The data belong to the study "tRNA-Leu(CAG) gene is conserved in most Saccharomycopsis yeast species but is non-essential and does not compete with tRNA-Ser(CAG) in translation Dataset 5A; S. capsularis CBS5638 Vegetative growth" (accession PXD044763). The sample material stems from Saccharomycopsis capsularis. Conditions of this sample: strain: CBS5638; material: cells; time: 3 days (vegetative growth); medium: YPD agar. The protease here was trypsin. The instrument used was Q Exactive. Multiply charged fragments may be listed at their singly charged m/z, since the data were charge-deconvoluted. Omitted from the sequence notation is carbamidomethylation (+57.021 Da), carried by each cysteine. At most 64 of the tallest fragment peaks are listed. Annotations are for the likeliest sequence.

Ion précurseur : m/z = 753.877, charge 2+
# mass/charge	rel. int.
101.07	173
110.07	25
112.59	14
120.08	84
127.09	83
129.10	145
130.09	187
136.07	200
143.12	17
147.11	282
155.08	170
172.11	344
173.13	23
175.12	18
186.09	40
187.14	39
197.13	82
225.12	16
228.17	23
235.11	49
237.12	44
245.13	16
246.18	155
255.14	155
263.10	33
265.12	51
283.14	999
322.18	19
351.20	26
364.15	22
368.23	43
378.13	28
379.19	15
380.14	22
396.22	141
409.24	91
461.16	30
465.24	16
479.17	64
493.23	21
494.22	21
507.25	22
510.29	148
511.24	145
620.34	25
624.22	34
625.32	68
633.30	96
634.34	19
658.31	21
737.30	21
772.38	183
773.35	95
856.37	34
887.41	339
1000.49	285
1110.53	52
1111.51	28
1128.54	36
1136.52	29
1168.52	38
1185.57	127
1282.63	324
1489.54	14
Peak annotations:
y1 +K: 147.11
y2 +V: 246.18
y3 +Y: 409.24
y4 +T: 510.29
y5 +D: 625.32
y6 +F: 772.38
y7 +D: 887.41
y8 +L: 1000.49
y9 +Q: 1128.54
y10 +G: 1185.57
y11 +P: 1282.63
b2 +[Gln->pyro-Glu]-QL: 225.12
b3 +P: 322.18
b4 +G: 379.19
b5 +Q: 507.25
b6 +L: 620.34
y1-18: 129.10
y1-17: 130.09
y2-18: 228.17
y9-18: 1110.53
y9-17: 1111.51
y11-17^2+: 633.30
a2: 197.13
a4: 351.20
int. PG-28: 127.09
int. PG: 155.08
int. GQ: 186.09
int. DF-28: 235.11
int. TY-28: 237.12
int. DF: 263.10
int. TY: 265.12
int. PGQ: 283.14
int. FDT: 364.15
int. DFD: 378.13
int. DTY: 380.14
int. LPGQ: 396.22
int. DFDT: 479.17
int. PGQLD: 511.24
int. PGQLDF: 658.31
Imm-Q: 101.07
Imm-F: 120.08
Imm-Y: 136.07
Matches:
- [Gln->pyro-Glu]-QLPGQLDFDTYVK (0.99)
Chemical formula: C70H103N15O22
Theoretical neutral mass: 1505.7402 Da
Intensity explained: 83%
Bonds covered: 11 of 12
Residues whose order the peaks leave open: Q1-L2